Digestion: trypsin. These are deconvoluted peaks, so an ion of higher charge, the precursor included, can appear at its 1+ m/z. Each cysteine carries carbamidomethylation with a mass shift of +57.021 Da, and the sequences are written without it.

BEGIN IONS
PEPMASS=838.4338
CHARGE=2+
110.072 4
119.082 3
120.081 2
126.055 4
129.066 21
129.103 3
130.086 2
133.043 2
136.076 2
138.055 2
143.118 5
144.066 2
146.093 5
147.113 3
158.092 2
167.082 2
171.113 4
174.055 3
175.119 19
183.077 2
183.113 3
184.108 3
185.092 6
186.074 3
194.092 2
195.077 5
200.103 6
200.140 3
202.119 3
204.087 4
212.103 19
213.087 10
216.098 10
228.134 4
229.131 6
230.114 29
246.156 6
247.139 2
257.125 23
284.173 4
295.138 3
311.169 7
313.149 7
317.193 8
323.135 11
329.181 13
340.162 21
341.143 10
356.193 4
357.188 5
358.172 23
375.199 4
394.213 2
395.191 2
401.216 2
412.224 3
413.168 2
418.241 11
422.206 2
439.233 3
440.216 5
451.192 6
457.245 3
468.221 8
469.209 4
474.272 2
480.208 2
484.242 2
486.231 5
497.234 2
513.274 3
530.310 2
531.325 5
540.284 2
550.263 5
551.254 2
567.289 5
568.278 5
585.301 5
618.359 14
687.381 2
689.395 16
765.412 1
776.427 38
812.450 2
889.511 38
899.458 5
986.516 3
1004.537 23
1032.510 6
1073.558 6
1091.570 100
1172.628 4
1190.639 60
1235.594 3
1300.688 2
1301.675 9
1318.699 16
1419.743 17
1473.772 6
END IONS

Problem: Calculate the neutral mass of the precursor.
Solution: In daltons, 1674.853, from (m/z − 1.00728) × 2.

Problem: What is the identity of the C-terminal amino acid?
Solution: R, that is, arginine.

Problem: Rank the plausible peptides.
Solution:
1) GAQTQVSDLSASLTAAR (0.99)

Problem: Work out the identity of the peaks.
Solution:
* 1091.57 = y(11)
* 1190.64 = y(12)
* 889.51 = y(9)
* 776.43 = y(8)
* 230.11 = int(QT)
* 358.17 = b(4)
* 257.13 = b(3)
* 1004.54 = y(10)
* 129.07 = b(2)
* 340.16 = b(4)-H2O
* 175.12 = y(1)
* 212.10 = int(QT-H2O)
* 1419.74 = y(14)
* 689.40 = y(7)
* 1318.70 = y(13)
* 618.36 = y(6)
* 329.18 = int(TQV)
* 418.24 = y(4)
* 341.14 = b(4)-NH3
* 1301.68 = y(13)-NH3
* 468.22 = b(5)-H2O
* 317.19 = y(3)
* 229.13 = a(3)
* 1073.56 = y(11)-H2O
* 200.10 = int(AQ)
* 246.16 = y(2)
* 486.23 = b(5)
* 567.29 = b(6)-H2O
* 531.33 = y(5)
* 568.28 = b(6)-NH3
* 585.30 = b(6)
* 228.13 = int(QV)
* 1172.63 = y(12)-H2O
* 469.21 = b(5)-NH3
* 200.14 = int(QV-CO)
* 202.12 = int(QT-CO)
* 158.09 = y(1)-NH3
* 1300.69 = y(13)-H2O
* 401.22 = y(4)-NH3

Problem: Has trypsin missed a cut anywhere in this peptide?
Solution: No.

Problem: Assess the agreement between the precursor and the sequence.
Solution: A theoretical m/z of 838.4341 puts the error at -0.4 ppm.